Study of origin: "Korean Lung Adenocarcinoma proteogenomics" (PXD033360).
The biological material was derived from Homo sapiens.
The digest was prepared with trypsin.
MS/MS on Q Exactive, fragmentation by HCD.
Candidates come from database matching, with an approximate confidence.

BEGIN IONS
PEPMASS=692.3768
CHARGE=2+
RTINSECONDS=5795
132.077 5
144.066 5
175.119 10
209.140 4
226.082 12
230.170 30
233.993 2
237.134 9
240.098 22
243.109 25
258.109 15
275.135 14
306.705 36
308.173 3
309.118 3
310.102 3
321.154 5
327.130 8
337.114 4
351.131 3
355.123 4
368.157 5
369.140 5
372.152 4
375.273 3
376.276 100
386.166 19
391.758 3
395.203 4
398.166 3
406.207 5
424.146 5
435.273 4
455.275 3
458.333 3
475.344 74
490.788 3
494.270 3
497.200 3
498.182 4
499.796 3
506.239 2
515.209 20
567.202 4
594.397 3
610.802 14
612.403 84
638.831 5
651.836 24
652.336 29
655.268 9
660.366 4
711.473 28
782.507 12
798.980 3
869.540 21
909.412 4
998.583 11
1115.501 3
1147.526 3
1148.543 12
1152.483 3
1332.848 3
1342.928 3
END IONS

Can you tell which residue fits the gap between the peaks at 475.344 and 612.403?
gap=137.059; residue=histidine (H); residue mass=137.059

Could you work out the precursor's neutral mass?
That works out to 1382.739 Da: (m/z − 1.00728) × 2.

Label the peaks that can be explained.
y1 +K[+229.1629] 376.276 | y2 +V 475.344 | y3 +H 612.403 | y4 +V 711.473 | y5 +A 782.507 | y5++ 391.758 | y6 +S 869.540 | y6++ 435.273 | y7 +E 998.583 | y7++ 499.796 | b1 +[+42.0106]-T 144.066 | b2 +N 258.109 | b3 +Q 386.166 | b4 +E 515.209 | b8 909.412 | y3-H2O 594.397 | y7-H2O++ 490.788 | b2-H2O 240.098 | b3-H2O 368.157 | b3-NH3 369.140 | b4-H2O 497.200 | b4-NH3 498.182 | b6-H2O 655.268 | int(VH-CO) 209.140 | int(VH) 237.134 | int(NQ) 243.109 | int(AVH) 308.173 | int(NQE) 372.152 | int(SAVH) 395.203 | whole tag 230.170

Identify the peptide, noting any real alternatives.
1. [+42.0106]-TNQESAVHVK[+229.1629] [0.99]

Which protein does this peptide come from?
Isoform 1 of Cytosolic 5'-nucleotidase 3A (NT5C3A, Q9H0P0-1), residues 2 to 11.

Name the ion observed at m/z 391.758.
m/z 391.758 corresponds to y5++, i.e. the last 5 residues (AVHVK), charge 2+.